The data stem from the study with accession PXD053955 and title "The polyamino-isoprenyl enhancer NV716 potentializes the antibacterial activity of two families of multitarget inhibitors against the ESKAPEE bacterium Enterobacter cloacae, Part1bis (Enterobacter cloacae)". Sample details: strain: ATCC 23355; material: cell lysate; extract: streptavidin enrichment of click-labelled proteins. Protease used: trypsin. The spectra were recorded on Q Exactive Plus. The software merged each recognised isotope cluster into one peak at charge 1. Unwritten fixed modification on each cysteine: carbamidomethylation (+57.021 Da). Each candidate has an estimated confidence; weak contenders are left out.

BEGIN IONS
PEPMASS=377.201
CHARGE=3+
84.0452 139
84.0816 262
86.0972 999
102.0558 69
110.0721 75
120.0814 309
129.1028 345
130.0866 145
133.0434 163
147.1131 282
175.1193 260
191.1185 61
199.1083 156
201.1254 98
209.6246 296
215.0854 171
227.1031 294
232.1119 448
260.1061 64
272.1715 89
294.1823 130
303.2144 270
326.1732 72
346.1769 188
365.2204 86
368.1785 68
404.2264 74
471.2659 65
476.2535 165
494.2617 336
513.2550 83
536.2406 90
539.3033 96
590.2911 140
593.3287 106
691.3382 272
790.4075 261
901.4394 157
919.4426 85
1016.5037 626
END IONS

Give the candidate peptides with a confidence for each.
LPEVTGDDKR (very strong)

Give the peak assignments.
ion	m/z
y1	175.12
y2	303.21
y3²⁺	209.62
y5	590.29
y6	691.34
y6²⁺	346.18
y7	790.41
y8	919.44
y9	1016.50
y8-H2O	901.44
internal-PE-CO	199.11
internal-VT	201.13
internal-PE	227.10
internal-PEV	326.17
imm E-H2O	84.05
imm K-NH3	84.08
imm L/I	86.10
imm E	102.06

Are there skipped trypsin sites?
1; cleavage was missed after K9.

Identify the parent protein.
Phosphate transporter (pitA, A0A7H8UBW6), residues 357 to 366.

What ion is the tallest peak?
For m/z 86.0972, the assignment is imm L/I: the immonium ion of leucine or isoleucine.